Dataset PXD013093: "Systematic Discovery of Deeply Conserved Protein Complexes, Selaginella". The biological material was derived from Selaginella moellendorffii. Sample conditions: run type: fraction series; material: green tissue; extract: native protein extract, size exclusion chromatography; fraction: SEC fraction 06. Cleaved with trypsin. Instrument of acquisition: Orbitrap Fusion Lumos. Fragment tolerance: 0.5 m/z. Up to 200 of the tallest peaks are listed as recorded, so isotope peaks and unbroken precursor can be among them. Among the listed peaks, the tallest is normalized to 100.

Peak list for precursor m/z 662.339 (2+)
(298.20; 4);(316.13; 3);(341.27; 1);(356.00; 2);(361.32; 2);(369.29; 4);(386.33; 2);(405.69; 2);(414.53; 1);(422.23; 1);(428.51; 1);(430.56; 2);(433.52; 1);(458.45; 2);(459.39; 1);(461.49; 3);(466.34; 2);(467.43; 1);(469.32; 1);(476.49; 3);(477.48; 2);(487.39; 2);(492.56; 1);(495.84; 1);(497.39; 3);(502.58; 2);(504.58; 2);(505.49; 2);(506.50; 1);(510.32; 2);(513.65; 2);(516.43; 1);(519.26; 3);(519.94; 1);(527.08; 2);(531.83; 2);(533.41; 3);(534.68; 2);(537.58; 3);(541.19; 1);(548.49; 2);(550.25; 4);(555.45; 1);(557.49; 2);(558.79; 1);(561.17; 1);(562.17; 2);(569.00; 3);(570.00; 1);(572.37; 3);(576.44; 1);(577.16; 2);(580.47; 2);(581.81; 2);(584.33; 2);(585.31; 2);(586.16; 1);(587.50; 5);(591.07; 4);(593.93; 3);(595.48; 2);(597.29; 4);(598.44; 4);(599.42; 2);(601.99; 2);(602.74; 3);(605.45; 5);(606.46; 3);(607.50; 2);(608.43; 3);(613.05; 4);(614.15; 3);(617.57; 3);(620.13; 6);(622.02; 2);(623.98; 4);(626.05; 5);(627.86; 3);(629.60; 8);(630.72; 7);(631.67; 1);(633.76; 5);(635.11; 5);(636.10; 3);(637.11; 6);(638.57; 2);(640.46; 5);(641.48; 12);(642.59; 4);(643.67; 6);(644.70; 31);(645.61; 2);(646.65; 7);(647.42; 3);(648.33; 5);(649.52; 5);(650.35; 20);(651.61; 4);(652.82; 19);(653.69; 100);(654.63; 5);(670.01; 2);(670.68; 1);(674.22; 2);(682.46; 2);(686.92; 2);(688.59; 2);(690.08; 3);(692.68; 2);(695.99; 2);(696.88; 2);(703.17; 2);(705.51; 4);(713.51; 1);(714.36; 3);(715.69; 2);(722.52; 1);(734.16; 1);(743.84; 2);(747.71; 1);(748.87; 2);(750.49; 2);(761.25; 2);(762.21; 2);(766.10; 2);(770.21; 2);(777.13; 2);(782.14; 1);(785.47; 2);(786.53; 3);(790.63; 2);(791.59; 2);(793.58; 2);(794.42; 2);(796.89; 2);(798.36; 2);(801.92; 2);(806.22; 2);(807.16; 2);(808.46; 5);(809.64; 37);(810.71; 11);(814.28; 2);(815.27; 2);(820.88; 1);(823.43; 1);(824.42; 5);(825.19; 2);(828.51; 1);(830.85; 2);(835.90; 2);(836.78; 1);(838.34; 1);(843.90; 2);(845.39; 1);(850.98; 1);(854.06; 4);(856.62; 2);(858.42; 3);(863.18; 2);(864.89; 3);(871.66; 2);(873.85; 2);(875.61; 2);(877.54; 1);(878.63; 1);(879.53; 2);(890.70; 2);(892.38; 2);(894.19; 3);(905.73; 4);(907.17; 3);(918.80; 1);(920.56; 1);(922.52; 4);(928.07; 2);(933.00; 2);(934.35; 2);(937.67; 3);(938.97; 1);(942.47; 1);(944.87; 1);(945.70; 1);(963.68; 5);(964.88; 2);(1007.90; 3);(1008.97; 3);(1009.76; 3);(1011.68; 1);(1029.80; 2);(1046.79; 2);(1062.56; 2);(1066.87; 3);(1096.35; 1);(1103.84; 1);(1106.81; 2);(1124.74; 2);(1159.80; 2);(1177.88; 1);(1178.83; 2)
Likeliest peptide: EWAQPHVDTLK
Match confidence: probable, 90%
PTMs: none
Formula: C60H90N16O18
Explained intensity: 22%
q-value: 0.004
Fragment matches:
b2-H2O: 298.20
b2: 316.13
prec-H2O²⁺: 653.69
y7: 809.64
y7 iso1: 810.71